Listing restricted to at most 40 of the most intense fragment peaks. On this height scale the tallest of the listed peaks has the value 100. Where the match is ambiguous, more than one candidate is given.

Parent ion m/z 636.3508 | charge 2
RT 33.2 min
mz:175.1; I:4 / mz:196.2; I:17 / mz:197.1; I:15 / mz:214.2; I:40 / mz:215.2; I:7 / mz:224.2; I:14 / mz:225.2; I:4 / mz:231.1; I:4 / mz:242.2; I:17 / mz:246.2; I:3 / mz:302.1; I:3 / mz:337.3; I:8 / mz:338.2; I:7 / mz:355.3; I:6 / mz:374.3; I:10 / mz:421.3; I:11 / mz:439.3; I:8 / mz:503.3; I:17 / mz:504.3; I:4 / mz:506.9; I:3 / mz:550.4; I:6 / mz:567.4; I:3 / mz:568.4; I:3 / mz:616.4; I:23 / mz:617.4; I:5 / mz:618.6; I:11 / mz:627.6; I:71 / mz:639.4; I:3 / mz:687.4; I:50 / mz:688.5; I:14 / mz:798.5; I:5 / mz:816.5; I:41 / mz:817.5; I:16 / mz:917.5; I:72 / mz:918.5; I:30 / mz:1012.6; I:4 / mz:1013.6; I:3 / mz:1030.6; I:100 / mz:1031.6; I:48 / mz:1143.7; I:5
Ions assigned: y1 175.1, y2 246.2, y3 374.3, y4 503.3, y5 616.4, y6 687.4, y7 816.5, y8 917.5, y9 1030.6, y10 1143.7, b2 242.2, b3 355.3, y7-H2O 798.5, y9-H2O 1012.6, y9-H2O^2 506.9, b2-H2O 224.2, b3-H2O 337.3, b4-NH3 439.3, b5-H2O 567.4, b6-NH3 639.4, a2 214.2, p-H2O^2 627.6, y4 M+1 504.3, y5 M+1 617.4, y6 M+1 688.5, y7 M+1 817.5, y8 M+1 918.5, y9 M+1 1031.6
Call: QILTEALEQAR (secure)
Precursor mass error: -0.8 ppm; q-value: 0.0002; Measured neutral mass: 1270.687 Da; Residues the ladder does not order: none

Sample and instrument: Recorded for this sample: organism: enrichment culture (Acetobacterium wieringae and Comamonas sp.); material: cells; medium: H2/bicarbonate minimal medium; treatment: no isoprene; time: 10 days. Proteolytic enzyme: trypsin. Instrument: Orbitrap Fusion Lumos, HCD. Fragment m/z values are accurate only to about 0.5.